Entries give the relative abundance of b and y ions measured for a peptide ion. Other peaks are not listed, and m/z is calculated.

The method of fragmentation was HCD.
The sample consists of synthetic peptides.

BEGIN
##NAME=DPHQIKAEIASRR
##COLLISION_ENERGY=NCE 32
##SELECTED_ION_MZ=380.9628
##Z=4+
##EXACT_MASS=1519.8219
802.453|0.010 <y_7+>
731.416|0.010 <y_6+>
602.373|0.030 <y_5+>
586.349|0.240 <y_10++>
522.320|0.200 <y_9++>
489.289|0.050 <y_4+>
478.204|0.030 <b_4+>
469.272|0.020 <y_12+++>
465.778|0.310 <y_8++>
436.921|0.660 <y_11+++>
418.252|0.030 <y_3+>
401.730|1.000 <y_7++>
391.235|0.030 <y_10+++>
366.212|0.280 <y_6++>
350.146|0.040 <b_3+>
348.549|0.010 <y_9+++>
310.854|0.020 <y_8+++>
301.690|0.290 <y_5++>
245.148|0.040 <y_4++>
213.087|0.020 <b_2+>
175.119|0.200 <y_1+>
END

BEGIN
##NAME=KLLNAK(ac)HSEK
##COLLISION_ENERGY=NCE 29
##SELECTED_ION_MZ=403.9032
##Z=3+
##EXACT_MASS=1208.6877
855.432|0.974 <y_7+>
741.389|0.436 <y_6+>
710.456|0.154 <b_6+>
670.352|0.359 <y_5+>
541.304|0.847 <y_9++>
540.350|0.282 <b_5+>
532.298|0.128 <b_9++>
500.246|0.770 <y_4+>
484.762|1.000 <y_8++>
467.777|0.128 <b_8++>
428.220|0.462 <y_7++>
424.261|0.051 <b_7++>
371.198|0.154 <y_6++>
363.187|0.616 <y_3+>
335.680|0.128 <y_5++>
276.155|0.077 <y_2+>
250.627|0.282 <y_4++>
242.186|0.077 <b_2+>
147.113|0.924 <y_1+>
END

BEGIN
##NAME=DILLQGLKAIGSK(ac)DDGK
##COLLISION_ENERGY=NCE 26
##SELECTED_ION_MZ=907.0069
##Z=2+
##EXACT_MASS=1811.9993
1609.880|0.510 <b_15+>
1494.853|0.320 <b_14+>
1471.812|0.120 <y_14+>
1358.727|0.440 <y_13+>
1230.669|1.000 <y_12+>
1173.647|0.210 <y_11+>
1065.667|0.610 <b_10+>
1060.563|0.540 <y_10+>
952.583|0.420 <b_9+>
932.468|0.870 <y_9+>
861.431|0.440 <y_8+>
849.493|0.410 <y_16++>
792.951|0.920 <y_15++>
753.451|0.130 <b_7+>
748.347|0.970 <y_7+>
736.409|0.680 <y_14++>
691.326|0.330 <y_6+>
679.867|0.240 <y_13++>
640.366|0.230 <b_6+>
604.294|0.100 <y_5+>
583.345|0.090 <b_5+>
455.286|0.440 <b_4+>
434.188|0.230 <y_4+>
342.202|0.990 <b_3+>
319.161|0.450 <y_3+>
229.118|0.410 <b_2+>
204.134|0.620 <y_2+>
147.113|0.100 <y_1+>
END

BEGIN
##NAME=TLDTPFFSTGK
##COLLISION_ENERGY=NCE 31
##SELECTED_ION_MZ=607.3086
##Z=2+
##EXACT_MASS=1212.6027
1112.562|0.030 <y_10+>
999.478|1.000 <y_9+>
884.451|0.310 <y_8+>
783.404|0.970 <y_7+>
686.351|0.100 <y_6+>
539.282|0.210 <y_5+>
442.729|0.040 <y_8++>
431.214|0.100 <b_4+>
392.214|0.380 <y_4+>
330.166|0.330 <b_3+>
305.182|0.110 <y_3+>
215.139|0.610 <b_2+>
204.134|0.060 <y_2+>
147.113|0.020 <y_1+>
END

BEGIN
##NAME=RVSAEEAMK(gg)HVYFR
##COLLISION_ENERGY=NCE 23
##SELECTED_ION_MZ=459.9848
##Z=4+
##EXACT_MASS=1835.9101
743.368|0.070 <b_7+>
721.378|0.050 <y_5+>
712.343|0.090 <y_10++>
672.331|0.280 <b_6+>
647.822|0.700 <y_9++>
627.306|0.090 <b_10++>
583.300|1.000 <y_8++>
547.782|0.570 <y_7++>
543.289|0.640 <b_5+>
498.910|0.020 <y_11+++>
485.251|0.170 <y_3+>
482.262|0.240 <y_6++>
475.231|0.050 <y_10+++>
451.563|0.020 <b_11+++>
432.217|0.100 <y_9+++>
418.540|0.030 <b_10+++>
414.246|0.790 <b_4+>
389.203|0.170 <y_8+++>
372.188|0.050 <b_7++>
365.524|0.050 <y_7+++>
361.193|0.030 <y_5++>
343.209|0.160 <b_3+>
336.669|0.060 <b_6++>
322.187|0.040 <y_2+>
292.663|0.030 <y_4++>
272.148|0.070 <b_5++>
256.177|0.040 <b_2+>
243.129|0.040 <y_3++>
175.119|0.030 <y_1+>
END

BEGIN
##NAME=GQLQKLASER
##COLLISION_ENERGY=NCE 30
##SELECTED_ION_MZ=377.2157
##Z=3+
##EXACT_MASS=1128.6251
831.468|0.040 <y_7+>
703.410|0.500 <y_6+>
668.409|0.020 <b_6+>
575.315|0.710 <y_5+>
478.264|0.060 <b_9++>
472.780|0.110 <y_8++>
462.231|1.000 <y_4+>
391.194|0.580 <y_3+>
352.208|0.170 <y_6++>
304.162|0.080 <y_2+>
299.171|0.080 <b_3+>
186.087|0.400 <b_2+>
175.119|0.400 <y_1+>
END

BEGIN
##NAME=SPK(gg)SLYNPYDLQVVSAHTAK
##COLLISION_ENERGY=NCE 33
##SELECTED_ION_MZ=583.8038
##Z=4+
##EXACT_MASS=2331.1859
1331.695|0.100 <y_12+>
1168.632|0.150 <y_11+>
1053.605|0.130 <y_10+>
940.521|0.300 <y_9+>
904.452|0.280 <b_7+>
812.462|0.550 <y_8+>
790.409|0.560 <b_6+>
714.878|0.690 <y_13++>
713.394|0.930 <y_7+>
666.351|0.190 <y_12++>
640.301|0.070 <b_10++>
627.346|0.440 <b_5+>
614.326|1.000 <y_6+>
584.820|0.180 <y_11++>
569.290|0.060 <y_15+++>
527.294|0.310 <y_5+>
514.262|0.110 <b_4+>
501.256|0.070 <b_8++>
456.257|0.240 <y_4+>
452.730|0.060 <b_7++>
427.230|0.200 <b_3+>
319.198|0.160 <y_3+>
307.666|0.070 <y_6++>
218.150|0.050 <y_2+>
185.092|0.140 <b_2+>
147.113|0.220 <y_1+>
END